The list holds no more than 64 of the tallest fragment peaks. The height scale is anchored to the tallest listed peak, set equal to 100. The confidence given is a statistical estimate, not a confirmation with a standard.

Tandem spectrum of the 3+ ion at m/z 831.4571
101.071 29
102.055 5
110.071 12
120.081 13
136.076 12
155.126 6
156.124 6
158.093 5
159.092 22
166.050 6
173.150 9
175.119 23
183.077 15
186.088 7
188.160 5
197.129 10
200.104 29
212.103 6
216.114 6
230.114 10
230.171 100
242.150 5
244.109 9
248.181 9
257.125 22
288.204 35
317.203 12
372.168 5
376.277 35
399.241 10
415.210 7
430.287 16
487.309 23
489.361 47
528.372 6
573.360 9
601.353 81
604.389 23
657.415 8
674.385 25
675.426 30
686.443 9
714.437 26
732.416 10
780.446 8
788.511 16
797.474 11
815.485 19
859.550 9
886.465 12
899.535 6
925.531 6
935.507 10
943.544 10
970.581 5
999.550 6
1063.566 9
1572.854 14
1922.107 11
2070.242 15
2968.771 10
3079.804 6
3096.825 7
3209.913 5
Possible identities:
1. AQGWQGLK(+229.16)EYDQALADLK(+229.16): 0.99
Elemental formula: C107[13C]8H180N26[15N]2O33
Theoretical neutral mass: 2491.3477 Da
Mass error: +0.7 ppm
Bonds covered: 9 of 17
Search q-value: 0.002
Protein match: Peptidyl-prolyl cis-trans isomerase D (PPID, Q08752)
Residues: 314-331
Species: Homo sapiens
Neutral mass: 2491.349 Da
Assignments: 230.171 (whole tag), 489.361 (y2), 376.277 (y1), 675.426 (y4), 101.071 (Imm-Q), 200.104 (b2), 604.389 (y3), 159.092 (Imm-W), 257.125 (b3), 788.511 (y5), 183.077 (b2-NH3), 136.076 (Imm-Y), 1922.107 (y13), 859.550 (y6), 657.415 (y4-H2O), 528.372 (internal GLK(+229.16)), 372.168 (internal QGW), 970.581 (y7-NH3), 102.055 (Imm-E)

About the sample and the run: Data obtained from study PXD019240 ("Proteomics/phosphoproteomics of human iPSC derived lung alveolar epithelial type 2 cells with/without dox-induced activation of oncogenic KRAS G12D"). Source species: Homo sapiens. Sample conditions: strain: iPSC line with NKX2-1 GFP and SFTPC tdTomato reporters; material: iPSC-derived alveolar epithelial type 2 cells; genotype: doxycycline-inducible KRAS G12D in AAVS1; extract: whole proteome; tmt mix: doxycycline vs vehicle. Cleavage enzyme: trypsin. MS/MS acquired on Q Exactive HF-X. Processing: isotope clusters collapsed and converted to charge 1; other peaks left as measured.